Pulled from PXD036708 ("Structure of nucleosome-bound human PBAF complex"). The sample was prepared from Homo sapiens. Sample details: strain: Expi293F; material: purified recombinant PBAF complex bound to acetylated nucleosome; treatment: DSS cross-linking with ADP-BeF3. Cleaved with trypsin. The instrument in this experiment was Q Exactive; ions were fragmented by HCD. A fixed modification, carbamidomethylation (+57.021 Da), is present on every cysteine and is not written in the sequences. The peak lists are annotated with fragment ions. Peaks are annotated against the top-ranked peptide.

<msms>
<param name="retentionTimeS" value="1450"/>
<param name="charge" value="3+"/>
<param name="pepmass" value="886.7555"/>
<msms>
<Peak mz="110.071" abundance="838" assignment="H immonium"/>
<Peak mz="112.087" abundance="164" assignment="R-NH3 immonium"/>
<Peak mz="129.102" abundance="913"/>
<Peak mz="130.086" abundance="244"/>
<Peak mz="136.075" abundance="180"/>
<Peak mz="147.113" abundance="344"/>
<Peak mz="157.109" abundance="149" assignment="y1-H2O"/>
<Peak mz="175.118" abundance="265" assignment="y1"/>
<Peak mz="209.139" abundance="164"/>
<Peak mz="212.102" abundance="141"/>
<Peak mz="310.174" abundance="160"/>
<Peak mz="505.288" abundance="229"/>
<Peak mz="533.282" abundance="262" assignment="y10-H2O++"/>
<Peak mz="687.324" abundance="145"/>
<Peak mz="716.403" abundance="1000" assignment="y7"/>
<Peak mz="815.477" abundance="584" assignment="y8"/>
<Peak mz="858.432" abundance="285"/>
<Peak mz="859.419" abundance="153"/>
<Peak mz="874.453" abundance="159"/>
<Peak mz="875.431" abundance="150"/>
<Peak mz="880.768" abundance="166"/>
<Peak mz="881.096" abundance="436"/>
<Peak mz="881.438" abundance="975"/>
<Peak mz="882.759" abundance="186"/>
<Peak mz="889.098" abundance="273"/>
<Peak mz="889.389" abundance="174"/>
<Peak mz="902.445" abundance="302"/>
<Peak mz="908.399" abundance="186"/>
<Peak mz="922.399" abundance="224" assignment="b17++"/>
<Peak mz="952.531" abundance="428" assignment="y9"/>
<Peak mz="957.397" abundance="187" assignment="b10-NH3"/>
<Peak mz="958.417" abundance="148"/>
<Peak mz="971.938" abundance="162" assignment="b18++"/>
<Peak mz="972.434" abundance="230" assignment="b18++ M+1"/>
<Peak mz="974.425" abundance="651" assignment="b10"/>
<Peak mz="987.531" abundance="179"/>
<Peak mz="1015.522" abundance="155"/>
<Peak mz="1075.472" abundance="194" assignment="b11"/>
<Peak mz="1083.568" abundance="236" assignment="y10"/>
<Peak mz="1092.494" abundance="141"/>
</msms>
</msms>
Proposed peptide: RGATNTSNGDTKENEMHVGSLLNGR (0.90)
Modified residues: none | Theoretical neutral mass: 2657.2576 Da | Precursor error: -4.9 ppm | Cleavages seen: 7 of 24 | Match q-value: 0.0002 | From protein: AT-rich interactive domain-containing protein 2 (ARID2, Q68CP9) | Location: 1273-1297 | Organism: Homo sapiens | Observed mass: 2657.245 Da